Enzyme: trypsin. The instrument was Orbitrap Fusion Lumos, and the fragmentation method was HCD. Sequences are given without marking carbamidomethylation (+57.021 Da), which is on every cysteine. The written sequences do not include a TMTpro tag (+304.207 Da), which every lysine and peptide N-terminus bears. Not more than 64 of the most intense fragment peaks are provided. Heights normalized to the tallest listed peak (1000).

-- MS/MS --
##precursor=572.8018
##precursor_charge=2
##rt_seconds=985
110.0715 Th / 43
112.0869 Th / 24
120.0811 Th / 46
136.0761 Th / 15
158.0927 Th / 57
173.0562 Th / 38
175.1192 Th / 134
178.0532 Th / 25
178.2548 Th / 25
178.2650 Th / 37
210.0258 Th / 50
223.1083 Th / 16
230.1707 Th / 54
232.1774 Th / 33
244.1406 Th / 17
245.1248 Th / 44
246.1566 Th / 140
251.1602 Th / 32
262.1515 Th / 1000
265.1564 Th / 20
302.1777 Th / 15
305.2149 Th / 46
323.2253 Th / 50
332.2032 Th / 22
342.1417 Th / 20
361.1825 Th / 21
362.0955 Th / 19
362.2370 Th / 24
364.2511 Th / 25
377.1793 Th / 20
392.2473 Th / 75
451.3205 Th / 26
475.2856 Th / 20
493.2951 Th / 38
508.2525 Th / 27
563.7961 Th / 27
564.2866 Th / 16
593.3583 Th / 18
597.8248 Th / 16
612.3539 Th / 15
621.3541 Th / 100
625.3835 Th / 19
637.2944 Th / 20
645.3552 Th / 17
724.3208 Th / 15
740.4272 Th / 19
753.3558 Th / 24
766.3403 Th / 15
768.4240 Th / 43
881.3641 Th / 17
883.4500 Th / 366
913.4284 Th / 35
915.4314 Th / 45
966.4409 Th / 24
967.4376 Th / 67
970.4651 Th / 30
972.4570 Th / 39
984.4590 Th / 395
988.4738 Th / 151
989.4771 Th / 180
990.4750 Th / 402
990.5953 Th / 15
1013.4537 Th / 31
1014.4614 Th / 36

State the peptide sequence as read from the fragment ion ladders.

Precursor m/z = 572.8018, charge = 2+, neutral mass = 1143.589 Da.

y-ion ladder, read starting at the C-terminus, from H2O plus a proton (19.018):
y1 175.1192: +156.1014 = R
y2 262.1515: +87.0323 = S
y3 377.1793: +115.0278 = D
y 753.3558: +376.1765 = a gap that this step does not resolve
Between the last y ion and the whole peptide (MH+): 391.24 = S with the terminal +304.21

b ladder as read from the N-terminus, with a proton (1.007) as the base:
b1 392.2473: +391.2400 = S with the terminal +304.21
b2 493.2951: +101.0478 = T
b3 621.3541: +128.0590 = Q
b4 768.4240: +147.0699 = F
b5 883.4500: +115.0260 = D
Difference between MH+ less water and the last b ion: 243.14 = a gap, perhaps R + S

So the match is STQFDSR, and its mass works out to 1143.584 Da.

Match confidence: confident
Peak assignments: 175.1192 y1, 262.1515 y2, 377.1793 y3, 753.3558 y6, 392.2473 b1, 493.2951 b2, 621.3541 b3, 768.4240 b4, 883.4500 b5, 158.0927 y1-17, 244.1406 y2-18, 245.1248 y2-17, 475.2856 b2-18, 364.2511 a1, 593.3583 a3, 740.4272 a4, 563.7961 precursor-18^2, 564.2866 precursor-17^2, 112.0869 imm(R-17), 120.0811 imm(F), 305.2149 cleaved tag